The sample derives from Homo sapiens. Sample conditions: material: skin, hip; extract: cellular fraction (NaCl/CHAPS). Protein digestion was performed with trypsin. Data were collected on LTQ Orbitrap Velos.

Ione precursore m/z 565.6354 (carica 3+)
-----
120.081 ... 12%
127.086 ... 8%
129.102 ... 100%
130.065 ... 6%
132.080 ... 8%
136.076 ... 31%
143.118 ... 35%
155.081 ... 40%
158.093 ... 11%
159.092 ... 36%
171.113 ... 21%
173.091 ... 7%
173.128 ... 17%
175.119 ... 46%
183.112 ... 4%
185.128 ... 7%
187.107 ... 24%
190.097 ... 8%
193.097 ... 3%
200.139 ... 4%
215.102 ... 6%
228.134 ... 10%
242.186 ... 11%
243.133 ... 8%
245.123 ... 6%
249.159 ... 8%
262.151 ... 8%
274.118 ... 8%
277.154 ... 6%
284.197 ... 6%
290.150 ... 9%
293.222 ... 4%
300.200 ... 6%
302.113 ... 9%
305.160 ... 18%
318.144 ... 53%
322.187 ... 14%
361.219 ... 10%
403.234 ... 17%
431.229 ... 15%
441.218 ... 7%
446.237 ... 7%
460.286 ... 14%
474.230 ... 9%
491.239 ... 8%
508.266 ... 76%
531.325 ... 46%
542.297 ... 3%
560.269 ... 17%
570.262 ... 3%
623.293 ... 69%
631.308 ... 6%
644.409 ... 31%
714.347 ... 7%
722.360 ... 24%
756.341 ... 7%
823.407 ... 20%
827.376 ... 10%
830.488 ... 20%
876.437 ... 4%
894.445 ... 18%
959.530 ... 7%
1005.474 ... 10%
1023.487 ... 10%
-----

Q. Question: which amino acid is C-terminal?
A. Arginine, i.e. R.

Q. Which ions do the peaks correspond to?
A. 175.119 is y1 +R, 322.187 is y2 +F, 508.266 is y3 +W, 623.293 is y4 +D, 722.360 is y5 +V, 823.407 is y6 +T, 894.445 is y7 +A, 1023.487 is y8 +E, 242.186 is b2 +LK, 158.093 is y1-NH3, 305.160 is y2-NH3, 491.239 is y3-NH3, 876.437 is y7-H2O, 1005.474 is y8-H2O, 542.297 is b5-NH3, 127.086 is int PG-CO, 155.081 is int PG, 173.091 is int AT, 187.107 is int VD-CO, 215.102 is int VD, 243.133 is int LE, 249.159 is int YL-CO, 274.118 is int DW-CO, 277.154 is int YL, 302.113 is int DW, 318.144 is int PGY, 431.229 is int PGYL, 446.237 is int KPGY, 560.269 is int PGYLE, 631.308 is int PGYLEA, 120.081 is imm F, 136.076 is imm Y, 159.092 is imm W

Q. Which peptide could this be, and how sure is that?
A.
1. LKPGYLEATVDWFR (very high, 99%)

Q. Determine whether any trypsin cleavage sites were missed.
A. No missed sites.